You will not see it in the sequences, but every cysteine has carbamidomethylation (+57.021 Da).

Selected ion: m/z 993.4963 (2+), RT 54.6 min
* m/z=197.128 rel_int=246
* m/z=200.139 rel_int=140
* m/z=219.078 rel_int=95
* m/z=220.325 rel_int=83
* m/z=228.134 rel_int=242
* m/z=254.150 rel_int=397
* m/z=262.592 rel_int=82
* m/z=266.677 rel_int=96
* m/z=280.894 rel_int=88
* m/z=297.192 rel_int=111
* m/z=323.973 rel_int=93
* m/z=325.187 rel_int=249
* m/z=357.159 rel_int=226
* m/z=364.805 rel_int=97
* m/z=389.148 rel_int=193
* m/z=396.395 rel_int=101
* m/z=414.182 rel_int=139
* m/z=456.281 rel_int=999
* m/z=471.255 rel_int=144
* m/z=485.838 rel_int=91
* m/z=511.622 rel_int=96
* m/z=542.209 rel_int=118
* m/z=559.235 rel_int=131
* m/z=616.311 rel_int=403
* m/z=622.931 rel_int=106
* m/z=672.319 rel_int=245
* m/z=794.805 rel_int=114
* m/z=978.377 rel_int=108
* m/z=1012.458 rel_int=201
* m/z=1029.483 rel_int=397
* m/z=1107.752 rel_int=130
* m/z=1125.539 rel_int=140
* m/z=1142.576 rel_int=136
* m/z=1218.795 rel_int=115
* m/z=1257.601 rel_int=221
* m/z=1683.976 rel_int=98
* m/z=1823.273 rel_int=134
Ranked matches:
  NLDSELSGNVIDLCPVGAL - 0.90
Molecular formula: C84H140N22O31S
Monoisotopic mass: 1984.9776 Da
Share of listed intensity explained: 71%
Backbone bonds with an ion: 8 of 18
Source protein: NADH-ubiquinone oxidoreductase 78 kDa subunit, mitochondrial (CTHT_0005960, G0RYA1)
Location: 225-243
Taxon: Chaetomium thermophilum
Order not shown by the fragments: N1-L2, D3-E5, S7-V10, P15-L19
Interpreted peaks: y5 456.281; y6 616.311; b2 228.134; b5 559.235; b6 672.319; b10 1029.483; b11 1142.576; b12 1257.601; b5-NH3 542.209; b10-NH3 1012.458; b11-NH3 1125.539; a2 200.139; PV internal 197.128; PVG internal 254.150; PVGA internal 325.187; CPV internal 357.159; DLC internal 389.148; CPVG internal 414.182

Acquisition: The analysed material came from Thermochaetoides thermophila. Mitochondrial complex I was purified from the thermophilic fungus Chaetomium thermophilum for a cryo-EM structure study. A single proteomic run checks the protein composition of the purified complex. Sample conditions: material: purified mitochondrial complex I. Enzyme used for proteolysis: trypsin. The mass spectrometer used was Orbitrap Fusion Lumos, with HCD as the fragmentation method.